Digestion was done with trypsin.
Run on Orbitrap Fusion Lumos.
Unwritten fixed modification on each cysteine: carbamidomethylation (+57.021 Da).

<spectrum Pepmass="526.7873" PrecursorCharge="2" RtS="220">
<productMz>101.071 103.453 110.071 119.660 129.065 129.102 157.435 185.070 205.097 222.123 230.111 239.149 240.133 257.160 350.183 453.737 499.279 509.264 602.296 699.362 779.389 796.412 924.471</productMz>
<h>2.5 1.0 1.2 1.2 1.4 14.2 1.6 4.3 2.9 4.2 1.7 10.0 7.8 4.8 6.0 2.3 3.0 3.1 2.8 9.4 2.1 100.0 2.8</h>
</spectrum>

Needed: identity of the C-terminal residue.
Arginine [R].

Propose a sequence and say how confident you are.
#1 KQPPCLGPR (99%)

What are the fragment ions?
[(101.071, "Q immonium"), (239.149, "b2-H2O+"), (240.133, "b2-NH3+"), (257.160, "b2+"), (350.183, "y6++"), (699.362, "y6+"), (779.389, "y7-NH3+"), (796.412, "y7+"), (924.471, "y8+")]

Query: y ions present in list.
y6, y7 and y8.

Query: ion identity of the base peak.
Assignment for m/z 796.412: y7+, i.e. the last 7 residues (PPCLGPR), charge 1+.

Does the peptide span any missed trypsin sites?
1, located after K1.